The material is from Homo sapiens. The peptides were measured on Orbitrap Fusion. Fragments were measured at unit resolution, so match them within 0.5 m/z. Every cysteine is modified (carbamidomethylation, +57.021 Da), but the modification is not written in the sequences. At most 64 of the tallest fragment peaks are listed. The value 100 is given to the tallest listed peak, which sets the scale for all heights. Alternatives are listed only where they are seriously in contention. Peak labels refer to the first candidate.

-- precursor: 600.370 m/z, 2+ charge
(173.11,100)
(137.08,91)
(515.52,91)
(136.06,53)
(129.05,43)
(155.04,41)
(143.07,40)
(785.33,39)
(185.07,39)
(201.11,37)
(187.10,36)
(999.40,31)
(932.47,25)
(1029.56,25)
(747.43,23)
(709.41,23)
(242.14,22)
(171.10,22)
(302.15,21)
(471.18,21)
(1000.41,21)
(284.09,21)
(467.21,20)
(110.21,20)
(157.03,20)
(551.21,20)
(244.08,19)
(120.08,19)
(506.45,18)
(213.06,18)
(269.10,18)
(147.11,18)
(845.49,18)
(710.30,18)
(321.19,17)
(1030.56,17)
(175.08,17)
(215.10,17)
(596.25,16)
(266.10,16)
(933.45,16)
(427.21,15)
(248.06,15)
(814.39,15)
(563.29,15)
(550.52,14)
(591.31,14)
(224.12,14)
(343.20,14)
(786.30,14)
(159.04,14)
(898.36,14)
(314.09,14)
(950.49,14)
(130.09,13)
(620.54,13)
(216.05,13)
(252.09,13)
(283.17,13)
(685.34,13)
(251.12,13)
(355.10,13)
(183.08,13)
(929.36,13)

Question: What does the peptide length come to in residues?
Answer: 11 amino acid residues.

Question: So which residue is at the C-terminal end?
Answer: K (lysine).

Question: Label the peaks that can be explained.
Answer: y1 +K[+8.0142] (155.04) | y2 +Q (283.17) | y4 +AL (467.21) | y5 +E (596.25) | y6 +L (709.41) | y7 +K[+8.0142] (845.49) | y8 +S (932.47) | y9 +P (1029.56) | y9++ (515.52) | b2 +VA (171.10) | b4 +PS (355.10) | y1-H2O (137.08) | y2-NH3 (266.10) | a2 (143.07) | precursor-H2O++ (591.31) | y8 isotope (933.45) | y9 isotope (1030.56)

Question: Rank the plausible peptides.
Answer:
#1 VAPSK[+8.0142]LEALQK[+8.0142], probability 99%

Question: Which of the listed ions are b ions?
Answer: b2 and b4.